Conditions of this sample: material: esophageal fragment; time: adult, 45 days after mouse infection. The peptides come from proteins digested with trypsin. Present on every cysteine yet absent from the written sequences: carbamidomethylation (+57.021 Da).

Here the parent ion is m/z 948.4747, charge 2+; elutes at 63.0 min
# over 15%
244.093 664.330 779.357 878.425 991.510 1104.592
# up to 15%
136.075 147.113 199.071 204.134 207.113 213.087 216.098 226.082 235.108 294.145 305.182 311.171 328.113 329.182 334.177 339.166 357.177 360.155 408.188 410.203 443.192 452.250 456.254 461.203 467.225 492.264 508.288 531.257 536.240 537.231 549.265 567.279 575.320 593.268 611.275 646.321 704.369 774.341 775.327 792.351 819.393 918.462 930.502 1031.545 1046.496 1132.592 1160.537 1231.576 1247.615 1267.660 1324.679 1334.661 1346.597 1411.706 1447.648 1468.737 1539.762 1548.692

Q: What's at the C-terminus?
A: Lysine [K].

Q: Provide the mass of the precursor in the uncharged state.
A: Evaluating 2 × (m/z − 1.00728) gives 1894.935 Da.

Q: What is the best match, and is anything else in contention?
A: ENIAGSGYIIVDPDFTGK
How sure: 99%

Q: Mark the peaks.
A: 147.113 [y1], 204.134 [y2], 305.182 [y3], 452.250 [y4], 567.279 [y5], 664.330 [y6], 779.357 [y7], 878.425 [y8], 991.510 [y9], 1104.592 [y10], 1267.660 [y11], 1324.679 [y12], 1411.706 [y13], 1468.737 [y14], 1539.762 [y15], 244.093 [b2], 357.177 [b3], 792.351 [b8], 549.265 [y5-H2O], 646.321 [y6-H2O], 226.082 [b2-H2O], 339.166 [b3-H2O], 410.203 [b4-H2O], 467.225 [b5-H2O], 611.275 [b7-H2O], 774.341 [b8-H2O], 775.327 [b8-NH3], 216.098 [a2], 329.182 [a3], 213.087 [internal DP], 328.113 [internal DPD], 334.177 [internal GYI], 360.155 [internal PDF], 461.203 [internal PDFT], 136.075 [imm(Y)]
Further peaks fit a co-eluting peptide: SMDDLSDTLVDLNNSTR/2 at m/z 948.44, with 704.369 [y6], 819.393 [y7], 918.462 [y8], 1031.545 [y9], 1132.592 [y10], 1247.615 [y11], 1334.661 [y12]